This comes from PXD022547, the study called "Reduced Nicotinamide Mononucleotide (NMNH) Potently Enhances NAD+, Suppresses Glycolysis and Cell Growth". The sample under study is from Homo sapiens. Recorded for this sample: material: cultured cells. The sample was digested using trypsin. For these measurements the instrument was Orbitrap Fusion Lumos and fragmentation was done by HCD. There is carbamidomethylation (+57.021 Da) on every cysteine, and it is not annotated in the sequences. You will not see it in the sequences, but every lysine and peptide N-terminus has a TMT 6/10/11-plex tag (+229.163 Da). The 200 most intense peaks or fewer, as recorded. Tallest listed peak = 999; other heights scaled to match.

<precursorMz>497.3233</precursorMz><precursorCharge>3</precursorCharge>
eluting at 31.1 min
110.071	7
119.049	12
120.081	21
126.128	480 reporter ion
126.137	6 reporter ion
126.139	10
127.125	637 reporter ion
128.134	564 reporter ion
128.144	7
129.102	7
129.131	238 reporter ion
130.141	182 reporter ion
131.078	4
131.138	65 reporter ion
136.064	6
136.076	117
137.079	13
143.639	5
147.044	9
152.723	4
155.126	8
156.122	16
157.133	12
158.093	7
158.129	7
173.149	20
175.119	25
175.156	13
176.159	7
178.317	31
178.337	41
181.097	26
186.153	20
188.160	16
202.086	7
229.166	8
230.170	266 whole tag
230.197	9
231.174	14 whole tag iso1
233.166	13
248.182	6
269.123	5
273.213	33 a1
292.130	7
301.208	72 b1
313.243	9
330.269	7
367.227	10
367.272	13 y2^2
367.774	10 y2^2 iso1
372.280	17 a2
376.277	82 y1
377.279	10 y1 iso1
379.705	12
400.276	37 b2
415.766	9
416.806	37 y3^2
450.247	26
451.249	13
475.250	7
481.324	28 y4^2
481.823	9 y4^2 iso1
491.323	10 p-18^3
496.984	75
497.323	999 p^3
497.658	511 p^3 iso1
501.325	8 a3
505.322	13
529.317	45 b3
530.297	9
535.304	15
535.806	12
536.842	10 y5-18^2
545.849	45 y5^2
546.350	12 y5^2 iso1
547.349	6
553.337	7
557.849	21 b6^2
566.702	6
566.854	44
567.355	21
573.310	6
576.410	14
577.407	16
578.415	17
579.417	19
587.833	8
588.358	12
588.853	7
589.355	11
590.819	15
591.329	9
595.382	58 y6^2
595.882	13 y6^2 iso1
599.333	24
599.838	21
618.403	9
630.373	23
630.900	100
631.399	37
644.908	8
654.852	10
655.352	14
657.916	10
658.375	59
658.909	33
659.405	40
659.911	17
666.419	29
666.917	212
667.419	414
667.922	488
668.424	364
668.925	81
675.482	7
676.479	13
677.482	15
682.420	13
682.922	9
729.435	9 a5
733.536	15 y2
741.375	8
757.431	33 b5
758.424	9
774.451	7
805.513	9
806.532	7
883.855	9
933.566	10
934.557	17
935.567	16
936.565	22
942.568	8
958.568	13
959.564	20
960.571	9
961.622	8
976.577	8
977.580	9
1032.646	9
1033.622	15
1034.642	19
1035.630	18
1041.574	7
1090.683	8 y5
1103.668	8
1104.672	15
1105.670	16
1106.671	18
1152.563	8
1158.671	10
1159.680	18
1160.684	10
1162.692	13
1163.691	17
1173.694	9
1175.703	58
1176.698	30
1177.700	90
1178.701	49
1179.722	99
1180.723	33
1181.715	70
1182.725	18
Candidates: {"AVEEVKK": "99%"}
Elemental formula: C59[13C]12H123N12[15N]3O18
Precursor mass error: -0.2 ppm
Bonds covered: 6 of 6
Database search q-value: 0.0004
Protein: KH domain-containing RNA-binding protein QKI (QKI, Q96PU8)
Taxon: Homo sapiens
Precursor neutral mass: 1488.948 Da